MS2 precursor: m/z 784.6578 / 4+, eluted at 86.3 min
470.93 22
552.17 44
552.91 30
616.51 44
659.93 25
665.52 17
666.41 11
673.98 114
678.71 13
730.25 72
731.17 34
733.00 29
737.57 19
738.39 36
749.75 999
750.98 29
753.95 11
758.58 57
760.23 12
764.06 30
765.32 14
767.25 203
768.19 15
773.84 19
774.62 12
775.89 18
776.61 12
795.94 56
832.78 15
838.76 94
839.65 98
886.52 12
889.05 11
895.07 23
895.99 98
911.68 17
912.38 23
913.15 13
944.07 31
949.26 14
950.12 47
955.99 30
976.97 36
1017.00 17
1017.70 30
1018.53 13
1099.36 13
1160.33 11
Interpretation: [TMT6plex]-GGLDWC[Carbamidomethyl]NAGWLSDGSVQYPITK[TMT6plex]PR
Match confidence: 0.99
Formula: C135[13C]8H217N35[15N]2O40S
Mass error: +0.2 ppm
Bond coverage: 5 of 23
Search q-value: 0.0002
From protein: Hyaluronan and proteoglycan link protein 1 (Hapln1, Q9QUP5)
Protein positions: 202-225
Neutral mass: 3134.602 Da
Peak annotations:
470.93	y6++
616.51	y8++
838.76	y13++
895.99	y14++
758.58	b5+
673.98	b10++
944.07	b16-H2O++

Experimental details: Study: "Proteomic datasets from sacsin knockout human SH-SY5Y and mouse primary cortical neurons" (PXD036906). Species: Mus musculus. Peptides were produced with trypsin as the protease. The fragmentation method was CID. MS2 resolution: low (0.5 m/z tolerance).